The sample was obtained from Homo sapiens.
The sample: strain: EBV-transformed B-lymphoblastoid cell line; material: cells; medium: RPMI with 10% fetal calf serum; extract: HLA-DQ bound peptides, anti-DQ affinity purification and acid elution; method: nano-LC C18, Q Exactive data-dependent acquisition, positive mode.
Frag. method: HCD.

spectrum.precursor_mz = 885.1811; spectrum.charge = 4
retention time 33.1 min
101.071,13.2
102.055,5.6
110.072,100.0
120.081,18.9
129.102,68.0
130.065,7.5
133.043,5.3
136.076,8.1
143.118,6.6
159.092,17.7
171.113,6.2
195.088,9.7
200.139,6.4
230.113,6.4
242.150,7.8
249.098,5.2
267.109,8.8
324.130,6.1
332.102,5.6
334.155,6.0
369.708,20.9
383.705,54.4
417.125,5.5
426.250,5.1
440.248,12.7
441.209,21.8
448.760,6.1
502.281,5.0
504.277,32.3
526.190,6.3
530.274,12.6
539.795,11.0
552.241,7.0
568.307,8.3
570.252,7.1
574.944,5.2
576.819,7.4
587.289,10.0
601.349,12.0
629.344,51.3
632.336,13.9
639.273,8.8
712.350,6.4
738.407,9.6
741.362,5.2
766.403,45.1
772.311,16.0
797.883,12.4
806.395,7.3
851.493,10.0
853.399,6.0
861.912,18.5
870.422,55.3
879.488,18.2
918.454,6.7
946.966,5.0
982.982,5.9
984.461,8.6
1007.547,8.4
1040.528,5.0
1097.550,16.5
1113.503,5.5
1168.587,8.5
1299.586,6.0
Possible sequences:
1. MREIVHIQAGQC[+57.0215]GNQIGAKFWEVISDEHGID	50%
2. MREIVHLQAGQC[+57.0215]GNQIGAKFWEVISDEHGID	50%
Leucine and isoleucine cannot be told apart here.
Observed mass: 3536.695 Da
Labelled peaks, assuming the first:
101.071,13.2 "imm(Q)"
102.055,5.6 "imm(E)"
110.072,100.0 "imm(H)"
120.081,18.9 "imm(F)"
129.102,68.0 "unknown"
130.065,7.5 "unknown"
133.043,5.3 "imm(C(cam))"
136.076,8.1 "unknown"
143.118,6.6 "internal IG-28"
159.092,17.7 "imm(W)"
171.113,6.2 "internal IG"
195.088,9.7 "internal HG"
200.139,6.4 "internal AK"
230.113,6.4 "unknown"
242.150,7.8 "internal IQ"
249.098,5.2 "internal EH-18"
267.109,8.8 "internal EH"
324.130,6.1 "internal EHG"
332.102,5.6 "internal C[+57.0215]GN"
334.155,6.0 "internal FW"
369.708,20.9 "unknown"
383.705,54.4 "b6^2"
417.125,5.5 "unknown"
426.250,5.1 "unknown"
440.248,12.7 "b7^2"
441.209,21.8 "y4"
448.760,6.1 "unknown"
502.281,5.0 "a4"
504.277,32.3 "b8^2"
526.190,6.3 "unknown"
530.274,12.6 "b4"
539.795,11.0 "b9^2"
552.241,7.0 "y5-18"
568.307,8.3 "b10^2"
570.252,7.1 "y5"
574.944,5.2 "b15^3"
576.819,7.4 "unknown"
587.289,10.0 "unknown"
601.349,12.0 "a5"
629.344,51.3 "b5"
632.336,13.9 "b11^2"
639.273,8.8 "unknown"
712.350,6.4 "b12^2"
738.407,9.6 "a6"
741.362,5.2 "unknown"
766.403,45.1 "b6"
772.311,16.0 "y7"
797.883,12.4 "b14^2"
806.395,7.3 "unknown"
851.493,10.0 "a7"
853.399,6.0 "b15-17^2"
861.912,18.5 "b15^2"
870.422,55.3 "unknown"
879.488,18.2 "b7"
918.454,6.7 "b16^2"
946.966,5.0 "b17^2"
982.982,5.9 "unknown"
984.461,8.6 "y9"
1007.547,8.4 "b8"
1040.528,5.0 "unknown"
1097.550,16.5 "unknown"
1113.503,5.5 "y10"
1168.587,8.5 "unknown"
1299.586,6.0 "y11"